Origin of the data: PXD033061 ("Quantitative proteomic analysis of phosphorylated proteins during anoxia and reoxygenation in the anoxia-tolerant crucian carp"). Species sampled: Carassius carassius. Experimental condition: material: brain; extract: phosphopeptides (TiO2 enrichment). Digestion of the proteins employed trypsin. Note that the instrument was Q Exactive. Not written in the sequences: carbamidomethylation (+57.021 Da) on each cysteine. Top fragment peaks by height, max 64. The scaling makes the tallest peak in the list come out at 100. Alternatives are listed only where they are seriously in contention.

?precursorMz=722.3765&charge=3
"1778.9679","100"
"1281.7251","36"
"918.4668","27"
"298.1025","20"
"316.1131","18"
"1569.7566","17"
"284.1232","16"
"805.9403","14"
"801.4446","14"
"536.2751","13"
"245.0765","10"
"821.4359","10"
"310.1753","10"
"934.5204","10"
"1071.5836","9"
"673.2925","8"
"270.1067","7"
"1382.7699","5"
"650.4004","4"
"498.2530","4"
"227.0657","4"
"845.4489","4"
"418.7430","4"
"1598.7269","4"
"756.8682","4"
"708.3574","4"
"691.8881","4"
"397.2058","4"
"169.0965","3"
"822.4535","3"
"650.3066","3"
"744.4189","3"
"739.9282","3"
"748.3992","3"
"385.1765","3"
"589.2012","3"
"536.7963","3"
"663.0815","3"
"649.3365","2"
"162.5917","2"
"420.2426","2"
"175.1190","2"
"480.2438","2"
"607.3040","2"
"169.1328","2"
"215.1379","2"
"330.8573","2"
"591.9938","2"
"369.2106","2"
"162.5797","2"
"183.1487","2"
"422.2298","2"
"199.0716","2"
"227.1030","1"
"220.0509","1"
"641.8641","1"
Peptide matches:
#1 EDAAPADLTPIHLLTAPEYK | firm, 99%
Theoretical neutral mass: 2164.1052 Da
Share of listed intensity explained: 67%
Bond coverage: 13 of 19
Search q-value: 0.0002
Order taken from the database: E1-D2, P5-A6, D7-L8, P10-I11, P17-E18, Y19-K20
Fragment matches:
"1778.9679","100" y16
"1281.7251","36" y11
"918.4668","27" unassigned
"298.1025","20" b3-H2O
"316.1131","18" b3
"1569.7566","17" unassigned
"284.1232","16" internal PAD
"805.9403","14" y14^2
"801.4446","14" unassigned
"536.2751","13" y4
"245.0765","10" b2
"821.4359","10" y7
"310.1753","10" y2
"934.5204","10" y8
"1071.5836","9" y9
"673.2925","8" unassigned
"270.1067","7" unassigned
"1382.7699","5" y12
"650.4004","4" unassigned
"498.2530","4" internal PADLT
"227.0657","4" b2-H2O
"845.4489","4" unassigned
"418.7430","4" unassigned
"1598.7269","4" unassigned
"756.8682","4" unassigned
"708.3574","4" y6
"691.8881","4" y12^2
"397.2058","4" internal PADL
"169.0965","3" internal AP
"822.4535","3" unassigned
"650.3066","3" unassigned
"744.4189","3" unassigned
"739.9282","3" unassigned
"748.3992","3" unassigned
"385.1765","3" unassigned
"589.2012","3" unassigned
"536.7963","3" unassigned
"663.0815","3" unassigned
"649.3365","2" unassigned
"162.5917","2" unassigned
"420.2426","2" unassigned
"175.1190","2" unassigned
"480.2438","2" unassigned
"607.3040","2" y5
"169.1328","2" unassigned
"215.1379","2" internal LT
"330.8573","2" unassigned
"591.9938","2" unassigned
"369.2106","2" unassigned
"162.5797","2" unassigned
"183.1487","2" unassigned
"422.2298","2" unassigned
"199.0716","2" unassigned
"227.1030","1" internal PE
"220.0509","1" unassigned
"641.8641","1" unassigned